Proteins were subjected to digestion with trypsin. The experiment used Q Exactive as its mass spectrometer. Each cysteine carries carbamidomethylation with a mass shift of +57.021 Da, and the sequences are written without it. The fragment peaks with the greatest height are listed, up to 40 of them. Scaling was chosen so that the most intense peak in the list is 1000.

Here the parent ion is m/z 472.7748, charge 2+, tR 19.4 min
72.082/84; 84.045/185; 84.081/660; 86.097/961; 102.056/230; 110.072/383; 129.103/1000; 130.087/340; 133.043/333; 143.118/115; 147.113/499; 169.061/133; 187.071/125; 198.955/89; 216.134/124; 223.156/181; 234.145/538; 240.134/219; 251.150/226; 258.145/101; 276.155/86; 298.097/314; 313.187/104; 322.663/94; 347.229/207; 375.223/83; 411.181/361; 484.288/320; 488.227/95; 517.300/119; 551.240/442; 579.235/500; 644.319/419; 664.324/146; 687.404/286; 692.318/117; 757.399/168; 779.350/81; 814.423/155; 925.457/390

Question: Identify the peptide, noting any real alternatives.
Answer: EKGLAAVEK
Confidence: 0.99
Other contenders: -

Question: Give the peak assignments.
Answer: 72.082 imm. V | 84.045 imm. E-H2O | 84.081 imm. K-NH3 | 86.097 imm. L/I | 102.056 a1 | 129.103 y1-H2O | 130.087 y1-NH3 | 147.113 y1 | 240.134 b2-H2O | 258.145 b2 | 276.155 y2 | 313.187 internal GLAA | 375.223 y3 | 517.300 y5 | 687.404 y7
Looks chimeric with: EGLCHISK (2+), giving 187.071 b2 | 234.145 y2 | 347.229 y3 | 484.288 y4 | 644.319 y5 | 757.399 y6 | 814.423 y7